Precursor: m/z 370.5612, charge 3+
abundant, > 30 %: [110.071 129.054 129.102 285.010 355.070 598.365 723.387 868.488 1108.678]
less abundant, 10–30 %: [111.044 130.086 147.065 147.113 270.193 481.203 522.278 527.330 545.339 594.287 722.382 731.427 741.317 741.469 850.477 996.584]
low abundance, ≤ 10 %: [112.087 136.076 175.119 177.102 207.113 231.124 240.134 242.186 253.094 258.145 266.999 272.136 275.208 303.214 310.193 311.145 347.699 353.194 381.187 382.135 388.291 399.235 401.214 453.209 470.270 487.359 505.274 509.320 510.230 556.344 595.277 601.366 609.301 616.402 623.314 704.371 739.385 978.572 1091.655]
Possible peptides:
1. IKHDEVLKK [high, 99%]
Mods: none
Formula: C50H88N14O14
Mass error: +1.2 ppm
Matched intensity: 39%
Cleavages seen: 8 of 8
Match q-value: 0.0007
Measured neutral mass: 1108.662 Da
Order taken from the database: none
Annotation: 110.07: H immonium, 129.10: y(1)-H2O, 130.09: y(1)-NH3, 147.11: y(1), 242.19: b(2), 275.21: y(2), 381.19: KHD internal, 382.14: HDE internal, 388.29: y(3), 481.20: HDEV internal, 487.36: y(4), 510.23: KHDE internal, 616.40: y(5), 623.31: b(5), 704.37: b(6)-H2O, 722.38: b(6), 731.43: y(6), 850.48: y(7)-H2O, 868.49: y(7), 978.57: y(8)-H2O, 996.58: y(8)

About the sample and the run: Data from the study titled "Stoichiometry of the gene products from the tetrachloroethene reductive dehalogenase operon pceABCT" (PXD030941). Digestion protease: trypsin. Instrument: Orbitrap Exploris 480.